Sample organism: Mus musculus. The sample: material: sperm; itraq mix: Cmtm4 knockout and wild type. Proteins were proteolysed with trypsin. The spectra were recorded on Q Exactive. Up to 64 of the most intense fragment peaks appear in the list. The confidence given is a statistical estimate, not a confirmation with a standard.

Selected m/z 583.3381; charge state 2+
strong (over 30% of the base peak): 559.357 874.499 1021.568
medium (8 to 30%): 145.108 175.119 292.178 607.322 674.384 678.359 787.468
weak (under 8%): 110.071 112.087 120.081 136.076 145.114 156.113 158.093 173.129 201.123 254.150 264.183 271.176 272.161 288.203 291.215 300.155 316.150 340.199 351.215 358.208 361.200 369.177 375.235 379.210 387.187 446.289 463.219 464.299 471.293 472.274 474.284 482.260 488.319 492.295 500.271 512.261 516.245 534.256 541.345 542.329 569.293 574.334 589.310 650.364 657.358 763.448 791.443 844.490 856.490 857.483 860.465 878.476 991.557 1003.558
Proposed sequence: [+144.1021]-FSLDALSLR [99%]
PTMs: an iTRAQ 4-plex tag on the N-terminus | Chemical formula: C50[13C]3H88N13[15N]O15 | Theoretical neutral mass: 1164.6625 Da | Explained intensity: 73% | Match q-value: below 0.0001 | Protein: Cytoplasmic dynein 1 light intermediate chain 1 (Dync1li1, Q8R1Q8) | Species: Mus musculus
Matched peaks:
112.087: imm(R-17)
120.081: imm(F)
145.108: whole tag
158.093: y1-17
173.129: internal SL-28
175.119: y1
201.123: internal SL
254.150: internal ALS-18
264.183: a1
271.176: y2-17
272.161: internal ALS
288.203: y2
292.178: b1
300.155: internal LDA
316.150: internal SLD
351.215: a2
358.208: y3-17
361.200: b2-18
375.235: y3
379.210: b2
387.187: internal SLDA
464.299: a3
471.293: y4-17
474.284: b3-18
488.319: y4
492.295: b3
541.345: y5-18
542.329: y5-17
559.357: y5
574.334: parent-18^2
589.310: b4-18
607.322: b4
650.364: a5
657.358: y6-17
674.384: y6
678.359: b5
763.448: a6
787.468: y7
791.443: b6
856.490: y8-18
860.465: b7-18
874.499: y8
878.476: b7
991.557: b8